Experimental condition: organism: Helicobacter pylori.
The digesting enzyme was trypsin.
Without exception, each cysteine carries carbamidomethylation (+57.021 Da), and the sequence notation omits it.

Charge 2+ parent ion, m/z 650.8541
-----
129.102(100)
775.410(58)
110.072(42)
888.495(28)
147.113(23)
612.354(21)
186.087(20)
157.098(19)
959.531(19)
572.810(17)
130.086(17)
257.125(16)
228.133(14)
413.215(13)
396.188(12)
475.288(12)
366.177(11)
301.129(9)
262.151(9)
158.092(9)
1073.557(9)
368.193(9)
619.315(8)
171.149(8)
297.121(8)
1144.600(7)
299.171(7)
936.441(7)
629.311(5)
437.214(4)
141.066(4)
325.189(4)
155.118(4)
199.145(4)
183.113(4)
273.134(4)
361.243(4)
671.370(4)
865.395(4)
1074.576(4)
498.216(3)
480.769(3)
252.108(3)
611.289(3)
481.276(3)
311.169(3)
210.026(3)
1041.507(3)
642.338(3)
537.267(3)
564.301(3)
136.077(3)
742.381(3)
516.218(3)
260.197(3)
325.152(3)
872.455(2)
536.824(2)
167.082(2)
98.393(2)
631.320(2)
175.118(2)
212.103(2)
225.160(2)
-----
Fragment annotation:
110.072 Imm-H
129.102 a2
130.086 y1-NH3
136.077 Imm-Y
147.113 y1
157.098 b2
158.092 internal-AN-CO
186.087 internal-AN
228.133 b3
252.108 internal-HN
257.125 internal-ANA
260.197 y2
273.134 internal-YH-CO
299.171 internal-NAI
301.129 internal-YH
325.152 b4-NH3
361.243 y3
396.188 b5-NH3
413.215 b5
475.288 y4
516.218 internal-YHNT
564.301 y10-NH3++
572.810 y10++
642.338 p-NH3++
775.410 y6
888.495 y7
959.531 y8
1041.507 b10
1144.600 y10
Putative peptide: GVANAIYHNTIK (confident)
Modified residues: none; Elemental formula: C58H93N17O17; Mass error: +0.1 ppm; Share of listed intensity explained: 73%; Bonds covered: 9 of 11; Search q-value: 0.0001; Observed mass: 1299.694 Da